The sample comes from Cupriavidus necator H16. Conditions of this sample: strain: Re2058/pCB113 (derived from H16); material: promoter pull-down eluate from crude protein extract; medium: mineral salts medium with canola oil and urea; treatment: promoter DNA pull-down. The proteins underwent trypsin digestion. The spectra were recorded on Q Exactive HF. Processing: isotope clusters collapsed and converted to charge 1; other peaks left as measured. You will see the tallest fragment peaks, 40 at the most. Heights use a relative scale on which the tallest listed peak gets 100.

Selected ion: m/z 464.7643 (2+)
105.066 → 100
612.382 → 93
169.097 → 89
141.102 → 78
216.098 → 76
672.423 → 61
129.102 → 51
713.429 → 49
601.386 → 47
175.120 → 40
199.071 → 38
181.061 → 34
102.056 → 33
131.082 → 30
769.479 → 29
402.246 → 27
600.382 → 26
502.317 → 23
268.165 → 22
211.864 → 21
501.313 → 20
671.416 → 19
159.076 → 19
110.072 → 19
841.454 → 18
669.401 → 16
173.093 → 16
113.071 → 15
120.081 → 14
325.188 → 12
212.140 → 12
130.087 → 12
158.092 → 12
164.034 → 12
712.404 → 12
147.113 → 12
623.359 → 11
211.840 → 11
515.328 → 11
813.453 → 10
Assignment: SQTPLNLR, 99%
Precursor error: +0.3 ppm
Share of listed intensity explained: 29%
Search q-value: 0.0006
Source protein: Outer membrane protein assembly factor BamB (bamB, Q0K965)
Residues: 186-193
Species: Cupriavidus necator
Order not fixed by the main ion series: S1-Q2, N6-L7
Ions assigned:
m/z 158.092: y1-NH3
m/z 175.120: y1
m/z 199.071: b2-NH3
m/z 216.098: b2
m/z 325.188: int. PLN
m/z 402.246: y3
m/z 515.328: y4
m/z 612.382: y5
m/z 713.429: y6